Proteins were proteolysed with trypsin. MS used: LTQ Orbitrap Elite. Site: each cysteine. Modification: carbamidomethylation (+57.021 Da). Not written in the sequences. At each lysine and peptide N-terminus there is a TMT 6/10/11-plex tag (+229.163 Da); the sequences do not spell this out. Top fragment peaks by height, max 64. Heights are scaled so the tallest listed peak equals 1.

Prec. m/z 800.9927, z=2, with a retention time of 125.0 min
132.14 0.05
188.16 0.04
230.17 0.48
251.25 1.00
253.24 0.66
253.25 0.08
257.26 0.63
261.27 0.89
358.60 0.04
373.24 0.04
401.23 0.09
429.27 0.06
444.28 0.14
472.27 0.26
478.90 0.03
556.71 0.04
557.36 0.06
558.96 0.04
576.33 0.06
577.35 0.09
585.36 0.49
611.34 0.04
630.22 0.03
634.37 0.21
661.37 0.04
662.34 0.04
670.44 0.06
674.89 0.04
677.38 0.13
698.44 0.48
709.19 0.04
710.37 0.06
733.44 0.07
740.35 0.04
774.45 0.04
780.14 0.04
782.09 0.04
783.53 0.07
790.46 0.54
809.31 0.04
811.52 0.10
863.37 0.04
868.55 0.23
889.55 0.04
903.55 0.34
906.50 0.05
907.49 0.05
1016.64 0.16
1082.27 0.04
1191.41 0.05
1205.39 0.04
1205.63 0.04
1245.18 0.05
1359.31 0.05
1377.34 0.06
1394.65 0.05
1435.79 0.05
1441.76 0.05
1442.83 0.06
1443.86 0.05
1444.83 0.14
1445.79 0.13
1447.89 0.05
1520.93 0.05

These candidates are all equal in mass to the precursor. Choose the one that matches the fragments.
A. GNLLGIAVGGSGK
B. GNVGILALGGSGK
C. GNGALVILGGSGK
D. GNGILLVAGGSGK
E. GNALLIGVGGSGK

Option E: GNALLIGVGGSGK.

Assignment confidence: high
Peak annotations:
230.17: tag ion
373.24: a2
401.23: b2
444.28: a3
472.27: b3
557.36: a4
577.35: y4
585.36: b4
634.37: y5
670.44: a5
698.44: b5
733.44: y6
783.53: a6
790.46: y7
811.52: b6
868.55: b7
903.55: y8
1016.64: y9
Another precursor seems to contribute: AGAFTLVCSSK, charge 2, m/z 799.95; its peaks: b3 429.27, b4 576.33, b5 677.38, y4 710.37